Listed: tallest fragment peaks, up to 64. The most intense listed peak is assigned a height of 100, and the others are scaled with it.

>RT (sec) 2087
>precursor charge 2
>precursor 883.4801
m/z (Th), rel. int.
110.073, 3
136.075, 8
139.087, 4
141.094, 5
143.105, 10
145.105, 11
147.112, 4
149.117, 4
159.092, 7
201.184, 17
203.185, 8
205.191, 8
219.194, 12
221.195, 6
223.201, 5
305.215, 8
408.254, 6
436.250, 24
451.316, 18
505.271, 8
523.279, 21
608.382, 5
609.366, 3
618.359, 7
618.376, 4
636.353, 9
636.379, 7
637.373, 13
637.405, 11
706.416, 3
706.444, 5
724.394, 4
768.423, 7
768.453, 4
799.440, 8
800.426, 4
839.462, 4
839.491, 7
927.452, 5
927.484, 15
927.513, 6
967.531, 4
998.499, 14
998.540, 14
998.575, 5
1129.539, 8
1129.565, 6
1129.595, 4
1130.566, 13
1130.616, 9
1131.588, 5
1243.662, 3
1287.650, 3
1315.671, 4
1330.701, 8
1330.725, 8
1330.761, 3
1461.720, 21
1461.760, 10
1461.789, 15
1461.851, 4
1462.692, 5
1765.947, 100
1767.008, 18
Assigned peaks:
y1: 451.32
y2: 637.41
y3: 768.45
y4: 839.46
y5: 967.53
y6: 1130.62
y7: 1243.66
y8: 1330.70
b1: 436.25
b2: 523.28
b3: 636.38
b4: 799.44
b5: 927.48
b6: 998.54
b7: 1129.57
b8: 1315.67
b2-H2O: 505.27
b3-H2O: 618.36
a1: 408.25
a3: 608.38
a8: 1287.65
precursor: 1765.95
imm. Y: 136.08
imm. W: 159.09
Interpretation: (itraq8)-MSIYQAMWK(itraq8) [99%]
Mods: an iTRAQ 8-plex tag on the N-terminus and an iTRAQ 8-plex tag on K9
Molecular formula: C67[13C]14H128N18[15N]2O19S2
Calculated mass: 1764.9516 Da
Precursor error: -3.4 ppm
Bond coverage: 8 of 8
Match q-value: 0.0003
Precursor neutral mass: 1764.946 Da
Residues whose order the peaks leave open: none

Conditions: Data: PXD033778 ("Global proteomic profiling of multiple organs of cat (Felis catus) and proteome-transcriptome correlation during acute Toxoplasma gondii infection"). The biological material was derived from Felis catus. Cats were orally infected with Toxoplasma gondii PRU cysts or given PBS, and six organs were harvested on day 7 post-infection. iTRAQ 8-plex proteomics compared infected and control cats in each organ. Sample details: time: 7 days post-infection. Proteins were subjected to digestion with trypsin. Acquired on TripleTOF 5600.